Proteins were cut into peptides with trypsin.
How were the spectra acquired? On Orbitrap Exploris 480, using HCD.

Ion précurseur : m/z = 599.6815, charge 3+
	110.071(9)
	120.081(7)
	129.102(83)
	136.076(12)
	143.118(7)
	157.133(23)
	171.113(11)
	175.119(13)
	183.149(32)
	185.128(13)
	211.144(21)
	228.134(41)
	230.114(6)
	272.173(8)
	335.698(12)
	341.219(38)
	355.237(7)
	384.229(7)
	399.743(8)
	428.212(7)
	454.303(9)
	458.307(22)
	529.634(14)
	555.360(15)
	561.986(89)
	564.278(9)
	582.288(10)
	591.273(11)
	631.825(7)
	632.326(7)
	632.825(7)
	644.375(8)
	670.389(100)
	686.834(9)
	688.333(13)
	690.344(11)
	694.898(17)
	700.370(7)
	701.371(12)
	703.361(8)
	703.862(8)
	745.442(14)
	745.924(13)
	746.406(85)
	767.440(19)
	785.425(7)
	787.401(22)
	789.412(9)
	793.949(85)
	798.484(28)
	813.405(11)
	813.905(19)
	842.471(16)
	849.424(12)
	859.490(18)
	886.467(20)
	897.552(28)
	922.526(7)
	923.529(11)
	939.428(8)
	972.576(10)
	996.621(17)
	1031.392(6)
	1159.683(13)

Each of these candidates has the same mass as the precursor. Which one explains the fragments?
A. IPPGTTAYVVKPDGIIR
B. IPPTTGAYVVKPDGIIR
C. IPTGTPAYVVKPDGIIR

IPPTTGAYVVKPDGIIR, option B. Match counts for b and y ions: 12 for A, 14 for B and 12 for C.

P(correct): 0.99
Peaks accounted for:
m/z 670.389: y6
m/z 561.986: y16^3
m/z 793.949: y15^2
m/z 183.149: a2
m/z 798.484: y7
m/z 897.552: y8
m/z 458.307: y4
m/z 211.144: b2
m/z 694.898: y13^2
m/z 996.621: y9
m/z 842.471: y16^2
m/z 529.634: y15^3
m/z 175.119: y1
m/z 1159.683: y10
m/z 335.698: y6^2
m/z 136.076: imm(Y)
m/z 171.113: GI internal
m/z 591.273: PTTGAY internal
m/z 644.375: y12^2
m/z 399.743: y7^2
m/z 428.212: PTTGA internal
m/z 143.118: GI-28 internal
m/z 230.114: TGA internal